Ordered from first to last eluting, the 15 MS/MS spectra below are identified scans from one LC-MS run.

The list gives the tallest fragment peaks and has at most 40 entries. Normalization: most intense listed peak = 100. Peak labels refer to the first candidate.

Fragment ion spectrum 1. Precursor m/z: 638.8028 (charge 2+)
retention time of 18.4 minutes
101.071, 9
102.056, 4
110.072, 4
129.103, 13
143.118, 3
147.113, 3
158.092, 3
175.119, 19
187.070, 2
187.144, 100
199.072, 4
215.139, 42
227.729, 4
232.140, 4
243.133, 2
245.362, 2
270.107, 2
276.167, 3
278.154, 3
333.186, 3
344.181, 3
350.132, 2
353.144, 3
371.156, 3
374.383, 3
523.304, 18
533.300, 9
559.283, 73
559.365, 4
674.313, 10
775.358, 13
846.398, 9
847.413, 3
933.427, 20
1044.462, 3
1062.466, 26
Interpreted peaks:
175.119  y1
232.140  y2
333.186  y3
559.283  y5
674.313  y6
775.358  y7
846.398  y8
933.427  y9
1062.466  y10
215.139  b2
344.181  b3
158.092  y1-NH3
1044.462  y10-H2O
187.144  a2
243.133  internal-LE
102.056  immonium E
Candidate: TLESATDPETGR
Match confidence: secure

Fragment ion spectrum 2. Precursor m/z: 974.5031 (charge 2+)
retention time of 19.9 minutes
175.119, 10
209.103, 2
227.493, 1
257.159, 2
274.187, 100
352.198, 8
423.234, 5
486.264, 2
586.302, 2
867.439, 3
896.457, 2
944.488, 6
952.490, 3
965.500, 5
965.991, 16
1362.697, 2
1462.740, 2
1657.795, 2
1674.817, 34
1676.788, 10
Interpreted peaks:
175.119  y1
274.187  y2
486.264  y4
1362.697  y11
867.439  y14++
352.198  b3
423.234  b4
586.302  b5
1462.740  b12
1674.817  b14
257.159  y2-NH3
1657.795  b14-NH3
965.500  prec-H2O++
965.991  prec-NH3++
209.103  internal-HA
Candidate: TLHAYSPYHHVRPDVR
Match confidence: probable

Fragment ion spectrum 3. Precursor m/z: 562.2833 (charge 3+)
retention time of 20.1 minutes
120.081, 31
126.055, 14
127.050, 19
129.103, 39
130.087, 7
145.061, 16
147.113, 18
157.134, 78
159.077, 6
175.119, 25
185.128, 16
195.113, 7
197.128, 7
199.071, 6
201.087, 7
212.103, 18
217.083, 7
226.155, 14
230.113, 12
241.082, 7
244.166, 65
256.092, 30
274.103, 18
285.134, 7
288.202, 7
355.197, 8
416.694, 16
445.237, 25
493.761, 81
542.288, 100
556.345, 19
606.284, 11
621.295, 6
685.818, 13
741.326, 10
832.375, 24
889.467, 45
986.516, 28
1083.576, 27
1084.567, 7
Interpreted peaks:
175.119  y1
889.467  y7
445.237  y7++
986.516  y8
493.761  y8++
1083.576  y9
542.288  y9++
145.061  b2
274.103  b3
127.050  b2-H2O
256.092  b3-H2O
159.077  internal-AS
195.113  internal-PP
197.128  internal-VP
199.071  internal-SE-H2O
201.087  internal-EA
212.103  internal-ASA-H2O
217.083  internal-SE
230.113  internal-ASA
355.197  internal-SAVP
Candidate: GSEASAVPPPETLHHR
Match confidence: probable

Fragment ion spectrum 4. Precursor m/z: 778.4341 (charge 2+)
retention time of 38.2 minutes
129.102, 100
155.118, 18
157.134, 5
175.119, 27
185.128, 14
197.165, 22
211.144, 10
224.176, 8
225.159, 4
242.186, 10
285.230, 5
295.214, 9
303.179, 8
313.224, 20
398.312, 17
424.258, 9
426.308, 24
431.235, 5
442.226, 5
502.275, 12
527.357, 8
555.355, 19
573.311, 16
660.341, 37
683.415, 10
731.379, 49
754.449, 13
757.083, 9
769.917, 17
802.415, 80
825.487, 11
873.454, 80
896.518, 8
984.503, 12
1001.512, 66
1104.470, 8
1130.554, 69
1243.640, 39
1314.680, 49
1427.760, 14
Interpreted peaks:
175.119  y1
303.179  y2
431.235  y3
502.275  y4
573.311  y5
660.341  y6
731.379  y7
802.415  y8
873.454  y9
1001.512  y10
1130.554  y11
1243.640  y12
1314.680  y13
1427.760  y14
242.186  b2
313.224  b3
426.308  b4
555.355  b5
683.415  b6
754.449  b7
825.487  b8
896.518  b9
224.176  b2-H2O
225.159  b2-NH3
295.214  b3-H2O
285.230  a3
398.312  a4
527.357  a5
769.917  prec-NH3++
157.134  internal-LA-CO
185.128  internal-LA
442.226  internal-ALEQ
Candidate: KLALEQAAASAAQQR
Match confidence: secure

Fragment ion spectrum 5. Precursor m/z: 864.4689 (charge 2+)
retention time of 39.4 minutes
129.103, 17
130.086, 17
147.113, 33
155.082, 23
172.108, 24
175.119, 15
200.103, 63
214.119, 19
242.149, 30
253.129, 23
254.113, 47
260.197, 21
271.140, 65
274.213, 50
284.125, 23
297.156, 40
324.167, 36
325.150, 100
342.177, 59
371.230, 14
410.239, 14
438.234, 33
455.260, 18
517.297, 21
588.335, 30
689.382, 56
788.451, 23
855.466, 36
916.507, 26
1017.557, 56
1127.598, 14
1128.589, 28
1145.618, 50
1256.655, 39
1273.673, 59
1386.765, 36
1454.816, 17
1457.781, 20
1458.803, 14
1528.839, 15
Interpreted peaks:
147.113  y1
260.197  y2
517.297  y4
588.335  y5
689.382  y6
788.451  y7
916.507  y8
1017.557  y9
1145.618  y10
1273.673  y11
1386.765  y12
1528.839  y14
200.103  b2
271.140  b3
342.177  b4
455.260  b5
129.103  y1-H2O
130.086  y1-NH3
371.230  y3-H2O
1127.598  y10-H2O
1128.589  y10-NH3
1256.655  y11-NH3
253.129  b3-H2O
254.113  b3-NH3
324.167  b4-H2O
325.150  b4-NH3
438.234  b5-NH3
172.108  a2
855.466  prec-H2O++
214.119  internal-AAA
242.149  internal-LQ
Candidate: QAAALQQTQVTAQEIK
Match confidence: secure

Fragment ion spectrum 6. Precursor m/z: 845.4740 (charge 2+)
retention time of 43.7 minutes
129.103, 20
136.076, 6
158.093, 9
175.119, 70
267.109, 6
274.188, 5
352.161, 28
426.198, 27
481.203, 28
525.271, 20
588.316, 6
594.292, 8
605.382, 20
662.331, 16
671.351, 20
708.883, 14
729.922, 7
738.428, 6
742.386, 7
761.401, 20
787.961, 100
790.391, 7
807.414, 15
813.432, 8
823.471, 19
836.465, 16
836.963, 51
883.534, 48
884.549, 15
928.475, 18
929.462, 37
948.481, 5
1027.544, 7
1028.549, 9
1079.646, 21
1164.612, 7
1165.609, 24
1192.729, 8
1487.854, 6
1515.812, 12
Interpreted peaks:
175.119  y1
274.188  y2
883.534  y8
605.382  y11++
738.428  y13++
787.961  y14++
352.161  b3
481.203  b4
594.292  b5
807.414  b7
588.316  b11++
708.883  b13++
1515.812  b14
158.093  y1-NH3
1079.646  y10-NH3
1192.729  y11-NH3
729.922  y13-NH3++
790.391  b7-NH3
836.465  prec-H2O++
836.963  prec-NH3++
267.109  internal-HE
Candidate: DVHELGRPVTALQVR
Match confidence: secure

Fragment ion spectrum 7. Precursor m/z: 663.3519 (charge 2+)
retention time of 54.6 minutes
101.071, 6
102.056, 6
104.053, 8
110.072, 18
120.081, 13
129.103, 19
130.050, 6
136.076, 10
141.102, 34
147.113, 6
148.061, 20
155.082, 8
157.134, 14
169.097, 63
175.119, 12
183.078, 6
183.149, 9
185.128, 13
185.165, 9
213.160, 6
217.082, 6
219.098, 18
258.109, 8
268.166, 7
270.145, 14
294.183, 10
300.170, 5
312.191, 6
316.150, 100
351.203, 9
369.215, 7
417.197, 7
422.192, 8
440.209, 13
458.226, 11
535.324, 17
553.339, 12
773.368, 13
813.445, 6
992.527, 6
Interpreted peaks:
148.061  y1
219.098  y2
316.150  y3
417.197  y4
773.368  y8
185.128  b2
553.339  b6
130.050  y1-H2O
535.324  b6-H2O
157.134  a2
268.166  internal-LGP
270.145  internal-TPA
294.183  internal-PLT-H2O
312.191  internal-PLT
369.215  internal-GPLT
458.226  internal-PATST
102.056  immonium E
Candidate: ALGPLTPATSTPAE
Match confidence: probable

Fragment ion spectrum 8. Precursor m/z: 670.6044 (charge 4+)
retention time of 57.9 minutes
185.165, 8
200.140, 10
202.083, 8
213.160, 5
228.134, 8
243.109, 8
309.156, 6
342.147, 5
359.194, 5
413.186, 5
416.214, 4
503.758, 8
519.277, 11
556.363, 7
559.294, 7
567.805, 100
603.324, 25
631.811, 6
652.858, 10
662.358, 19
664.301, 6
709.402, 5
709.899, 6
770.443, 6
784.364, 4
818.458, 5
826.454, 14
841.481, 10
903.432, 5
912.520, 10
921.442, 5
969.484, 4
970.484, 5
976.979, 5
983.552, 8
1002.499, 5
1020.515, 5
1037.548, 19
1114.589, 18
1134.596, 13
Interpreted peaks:
826.454  y7
1037.548  y9
519.277  y9++
1134.596  y10
567.805  y10++
603.324  y11++
652.858  y12++
709.402  y13++
202.083  b2
664.301  b6
921.442  b9
1020.515  b10
631.811  b12++
559.294  y10-NH3++
903.432  b9-H2O
1002.499  b10-H2O
185.165  internal-LV-CO
213.160  internal-LV
243.109  internal-NQ
309.156  internal-PPN
709.899  y13++ isotope
Candidate: NSDPHIGLSVNQLVAPPNPQRPSNK
Match confidence: probable

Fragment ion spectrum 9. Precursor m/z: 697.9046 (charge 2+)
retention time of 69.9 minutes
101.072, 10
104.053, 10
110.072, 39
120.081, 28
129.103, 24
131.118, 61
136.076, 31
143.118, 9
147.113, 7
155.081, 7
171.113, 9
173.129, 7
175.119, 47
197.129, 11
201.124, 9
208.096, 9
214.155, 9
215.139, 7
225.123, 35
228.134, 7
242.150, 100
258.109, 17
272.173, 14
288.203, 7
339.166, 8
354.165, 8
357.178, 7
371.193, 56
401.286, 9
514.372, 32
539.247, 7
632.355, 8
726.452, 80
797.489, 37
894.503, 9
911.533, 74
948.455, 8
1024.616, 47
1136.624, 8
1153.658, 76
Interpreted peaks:
175.119  y1
288.203  y2
401.286  y3
514.372  y4
726.452  y6
797.489  y7
911.533  y8
1024.616  y9
1153.658  y10
242.150  b2
371.193  b3
894.503  y8-NH3
1136.624  y10-NH3
632.355  y11-H2O++
225.123  b2-NH3
354.165  b3-NH3
214.155  a2
228.134  internal-LN
258.109  internal-QE
339.166  internal-ELN-H2O
357.178  internal-ELN
101.072  immonium Q
Candidate: LQELNAPDIIIR
Match confidence: secure

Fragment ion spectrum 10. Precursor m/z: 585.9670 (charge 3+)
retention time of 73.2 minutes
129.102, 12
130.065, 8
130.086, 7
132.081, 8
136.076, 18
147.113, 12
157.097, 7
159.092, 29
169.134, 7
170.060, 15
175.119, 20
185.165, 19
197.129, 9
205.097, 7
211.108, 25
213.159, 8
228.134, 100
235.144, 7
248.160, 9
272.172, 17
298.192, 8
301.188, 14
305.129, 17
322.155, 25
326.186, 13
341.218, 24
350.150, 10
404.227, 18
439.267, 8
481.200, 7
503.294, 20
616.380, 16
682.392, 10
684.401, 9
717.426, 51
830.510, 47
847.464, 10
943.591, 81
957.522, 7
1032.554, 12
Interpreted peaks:
147.113  y1
248.160  y2
684.401  y6
847.464  y7
1032.554  y9
350.150  b2
129.102  y1-H2O
130.086  y1-NH3
957.522  y8-H2O
322.155  a2
136.076  immonium Y
159.092  immonium W
Candidate: WYVGAFGQYSHVLTK
Match confidence: probable
Further peaks fit a co-eluting peptide: VQLLTLVGATR, 2+, precursor 585.86. Ions: y1 175.119, b2 228.134, b3 341.218, y4 404.227, y5 503.294, y6 616.380, y7 717.426, y8 830.510, y9 943.591

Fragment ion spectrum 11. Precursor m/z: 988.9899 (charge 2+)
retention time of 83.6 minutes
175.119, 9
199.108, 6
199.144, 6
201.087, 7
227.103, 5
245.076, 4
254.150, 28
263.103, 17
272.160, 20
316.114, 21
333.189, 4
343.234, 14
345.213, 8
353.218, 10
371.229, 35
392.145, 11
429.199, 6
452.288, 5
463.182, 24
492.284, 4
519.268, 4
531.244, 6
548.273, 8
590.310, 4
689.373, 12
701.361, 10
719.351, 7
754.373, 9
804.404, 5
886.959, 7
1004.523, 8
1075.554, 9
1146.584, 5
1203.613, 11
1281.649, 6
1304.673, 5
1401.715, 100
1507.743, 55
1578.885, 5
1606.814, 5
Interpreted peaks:
175.119  y1
333.189  y3
519.268  y4
590.310  y5
689.373  y6
804.404  y7
1004.523  y9
1075.554  y10
1146.584  y11
1203.613  y12
1401.715  y14
701.361  y14++
263.103  b2
392.145  b3
463.182  b4
199.108  internal-PT
201.087  internal-EA
245.076  internal-DE
316.114  internal-DEA
429.199  internal-DEAL
Candidate: FDEALPTGAASLDVAWTGR
Match confidence: secure
Further peaks fit a co-eluting peptide: ATVVVPEGEASIQGFFPTK, 2+, precursor 989.02. Ions: b3 272.160, y3 345.213, b4 371.229, y4 492.284, y12 1281.649, y14 1507.743, y15 1606.814

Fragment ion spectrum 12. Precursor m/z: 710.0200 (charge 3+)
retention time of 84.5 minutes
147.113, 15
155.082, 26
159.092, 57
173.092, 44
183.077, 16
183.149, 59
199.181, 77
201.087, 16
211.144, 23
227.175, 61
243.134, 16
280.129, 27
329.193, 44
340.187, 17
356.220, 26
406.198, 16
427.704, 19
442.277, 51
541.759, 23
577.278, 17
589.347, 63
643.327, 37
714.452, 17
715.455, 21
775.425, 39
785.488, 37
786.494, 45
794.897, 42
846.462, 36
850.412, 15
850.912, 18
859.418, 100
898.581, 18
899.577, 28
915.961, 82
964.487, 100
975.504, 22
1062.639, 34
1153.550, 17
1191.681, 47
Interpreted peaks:
329.193  y3
442.277  y4
589.347  y5
775.425  y6
846.462  y7
975.504  y8
794.897  y13++
859.418  y14++
915.961  y15++
964.487  y16++
643.327  y16+++
201.087  b2
1153.550  b10
577.278  b10++
850.412  y14-H2O++
850.912  y14-NH3++
183.077  b2-H2O
280.129  b3-H2O
173.092  a2
155.082  internal-GP
183.149  internal-PL-CO
211.144  internal-PL
243.134  internal-LE
340.187  internal-PLE
159.092  immonium W
Candidate: EAPLENERDVEAWFLGPR
Match confidence: secure

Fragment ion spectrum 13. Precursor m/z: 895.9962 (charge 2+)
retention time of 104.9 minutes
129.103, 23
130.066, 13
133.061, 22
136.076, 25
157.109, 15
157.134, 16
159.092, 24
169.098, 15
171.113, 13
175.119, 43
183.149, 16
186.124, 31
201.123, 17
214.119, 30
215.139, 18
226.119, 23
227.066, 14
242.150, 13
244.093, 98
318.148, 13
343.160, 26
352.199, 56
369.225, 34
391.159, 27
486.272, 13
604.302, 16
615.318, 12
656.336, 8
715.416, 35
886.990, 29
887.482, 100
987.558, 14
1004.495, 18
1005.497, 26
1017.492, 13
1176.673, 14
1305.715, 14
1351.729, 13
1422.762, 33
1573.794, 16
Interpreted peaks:
175.119  y1
369.225  y3
1176.673  y10
1305.715  y11
486.272  b4
615.318  b5
1351.729  b11
1422.762  b12
157.109  y1-H2O
352.199  y3-NH3
886.990  prec-H2O++
887.482  prec-NH3++
136.076  immonium Y
Candidate: RTVEELFYSLLAPPR
Match confidence: probable

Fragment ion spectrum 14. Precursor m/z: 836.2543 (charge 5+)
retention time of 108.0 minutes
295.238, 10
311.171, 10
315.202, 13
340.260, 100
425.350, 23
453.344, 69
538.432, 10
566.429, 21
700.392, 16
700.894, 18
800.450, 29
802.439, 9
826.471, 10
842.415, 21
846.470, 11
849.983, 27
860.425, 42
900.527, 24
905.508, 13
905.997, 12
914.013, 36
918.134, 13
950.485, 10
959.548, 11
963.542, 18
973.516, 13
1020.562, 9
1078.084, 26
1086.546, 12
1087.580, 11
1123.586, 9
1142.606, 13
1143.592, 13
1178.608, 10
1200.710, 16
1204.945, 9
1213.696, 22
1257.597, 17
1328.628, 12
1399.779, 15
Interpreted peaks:
315.202  y3
900.527  y8
1213.696  y11
1399.779  y12
700.392  y12++
800.450  y14++
849.983  y15++
914.013  y16++
963.542  y17++
1020.562  y18++
1078.084  y19++
1142.606  y20++
918.134  y26+++
340.260  b3
453.344  b4
566.429  b5
826.471  b15++
905.508  y16-NH3++
846.470  b16-NH3++
425.350  a4
538.432  a5
311.171  internal-PNV
700.894  y12++ isotope
Candidate: ILLLIPNVPHESVPEGGGAEDNVQVSIWGQKPDLLFAPK
Match confidence: probable

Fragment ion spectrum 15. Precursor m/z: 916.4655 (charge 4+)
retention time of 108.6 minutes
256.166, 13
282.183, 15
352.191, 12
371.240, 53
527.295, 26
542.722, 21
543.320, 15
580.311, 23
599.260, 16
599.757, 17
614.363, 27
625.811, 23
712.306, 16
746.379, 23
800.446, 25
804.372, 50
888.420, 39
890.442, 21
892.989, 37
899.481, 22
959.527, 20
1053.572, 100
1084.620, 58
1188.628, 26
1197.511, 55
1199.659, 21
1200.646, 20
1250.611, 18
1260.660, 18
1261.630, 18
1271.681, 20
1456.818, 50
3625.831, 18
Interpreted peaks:
371.240  y3
614.363  y5
1456.818  y13
542.722  b8++
1197.511  b9
599.260  b9++
712.306  b11++
804.372  b13++
282.183  internal-PAL
599.757  b9++ isotope
Candidate: NMDRDWHELPELATAVISQPALYIVGEKDPVR
Match confidence: probable

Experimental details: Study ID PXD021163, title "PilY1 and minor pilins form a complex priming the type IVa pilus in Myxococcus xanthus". Species: Myxococcus xanthus DK 1622. The digest was prepared with trypsin. Spectra from Q Exactive.